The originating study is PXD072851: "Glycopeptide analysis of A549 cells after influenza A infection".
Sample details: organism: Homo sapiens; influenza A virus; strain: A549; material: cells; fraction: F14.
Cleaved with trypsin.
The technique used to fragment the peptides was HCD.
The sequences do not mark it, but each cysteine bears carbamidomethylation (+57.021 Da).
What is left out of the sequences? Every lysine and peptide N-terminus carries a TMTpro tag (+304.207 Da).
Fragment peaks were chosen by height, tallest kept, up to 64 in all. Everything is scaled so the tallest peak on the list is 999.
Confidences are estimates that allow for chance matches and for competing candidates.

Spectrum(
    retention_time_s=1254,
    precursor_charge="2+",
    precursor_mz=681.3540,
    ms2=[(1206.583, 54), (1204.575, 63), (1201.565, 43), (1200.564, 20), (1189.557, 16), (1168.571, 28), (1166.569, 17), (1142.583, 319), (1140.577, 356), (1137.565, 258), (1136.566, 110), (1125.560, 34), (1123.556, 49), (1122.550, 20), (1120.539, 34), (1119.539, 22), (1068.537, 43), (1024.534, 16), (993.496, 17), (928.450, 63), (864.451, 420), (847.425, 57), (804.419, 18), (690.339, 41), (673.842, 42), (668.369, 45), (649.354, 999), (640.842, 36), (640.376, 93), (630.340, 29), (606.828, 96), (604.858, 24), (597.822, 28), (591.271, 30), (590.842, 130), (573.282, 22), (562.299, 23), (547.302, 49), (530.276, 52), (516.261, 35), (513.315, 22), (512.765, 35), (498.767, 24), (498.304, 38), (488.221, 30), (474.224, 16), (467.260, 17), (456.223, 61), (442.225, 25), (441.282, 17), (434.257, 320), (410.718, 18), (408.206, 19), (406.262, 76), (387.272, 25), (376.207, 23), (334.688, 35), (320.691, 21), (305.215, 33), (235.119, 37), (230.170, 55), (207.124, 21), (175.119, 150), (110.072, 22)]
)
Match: EPHM[Oxidation]CLVR - secure, 98%
PTMs: oxidation on M4 | Monoisotopic mass: 1360.6916 Da | Precursor error: +1.3 ppm | Share of listed intensity explained: 49% | Protein: WD repeat-containing protein 43 (WDR43, Q15061) | Observed mass: 1360.693 Da | Order not shown by the fragments: P2-H3, L6-V7
Assigned peaks: 110.072 [immonium H], 175.119 [y1], 305.215 [intact tag], 387.272 [y3], 406.262 [a1], 408.206 [b4(2+)], 434.257 [b1], 488.221 [b5(2+)], 530.276 [y4-17], 547.302 [y4], 630.340 [y5-64], 640.376 [a3], 649.354 [precursor-64(2+)], 668.369 [b3], 864.451 [y7-64], 928.450 [y7]